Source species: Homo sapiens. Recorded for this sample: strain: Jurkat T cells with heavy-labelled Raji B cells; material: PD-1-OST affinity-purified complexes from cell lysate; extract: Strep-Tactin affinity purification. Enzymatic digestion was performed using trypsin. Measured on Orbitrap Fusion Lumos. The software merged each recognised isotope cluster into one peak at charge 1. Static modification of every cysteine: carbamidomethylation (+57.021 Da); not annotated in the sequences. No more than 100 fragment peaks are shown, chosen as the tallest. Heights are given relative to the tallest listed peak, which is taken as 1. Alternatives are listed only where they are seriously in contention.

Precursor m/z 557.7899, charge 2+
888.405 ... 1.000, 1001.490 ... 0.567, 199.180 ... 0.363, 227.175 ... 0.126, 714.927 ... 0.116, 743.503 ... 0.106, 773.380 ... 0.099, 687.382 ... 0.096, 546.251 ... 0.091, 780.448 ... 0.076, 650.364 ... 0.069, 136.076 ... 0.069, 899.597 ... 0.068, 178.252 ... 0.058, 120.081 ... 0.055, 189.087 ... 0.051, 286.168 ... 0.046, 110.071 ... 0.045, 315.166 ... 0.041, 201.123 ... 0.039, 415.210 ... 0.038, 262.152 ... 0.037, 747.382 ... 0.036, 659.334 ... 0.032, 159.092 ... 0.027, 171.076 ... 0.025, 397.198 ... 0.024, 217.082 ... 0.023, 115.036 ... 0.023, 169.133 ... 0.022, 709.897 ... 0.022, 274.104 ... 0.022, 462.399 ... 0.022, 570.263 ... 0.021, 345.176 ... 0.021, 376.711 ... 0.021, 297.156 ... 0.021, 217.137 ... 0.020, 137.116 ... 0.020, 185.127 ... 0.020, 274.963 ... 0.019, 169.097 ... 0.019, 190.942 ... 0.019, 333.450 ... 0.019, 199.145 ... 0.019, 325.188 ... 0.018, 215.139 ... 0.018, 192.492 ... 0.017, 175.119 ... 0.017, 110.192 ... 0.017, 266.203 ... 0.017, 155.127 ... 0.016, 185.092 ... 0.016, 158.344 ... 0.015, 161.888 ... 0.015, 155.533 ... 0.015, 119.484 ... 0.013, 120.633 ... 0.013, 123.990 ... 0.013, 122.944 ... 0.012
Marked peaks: 137.116: y1-H2O; 155.127: y1; 199.180: a2; 227.175: b2; 286.168: y2; 397.198: y3-H2O; 415.210: y3; 546.251: y4; 659.334: y5; 773.380: y6; 888.405: y7; 1001.490: y8
Likeliest peptide: ILDNLMEMK(+8.01) [0.99]
Modifications: a heavy SILAC label on K9; Calculated monoisotopic mass: 1113.5654 Da; Mass error: -0.1 ppm; Cleavages seen: 8 of 8; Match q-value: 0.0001; Protein match: Sec1 family domain-containing protein 1 (SCFD1, Q8WVM8); Species: Homo sapiens; Stretches of unproven order: none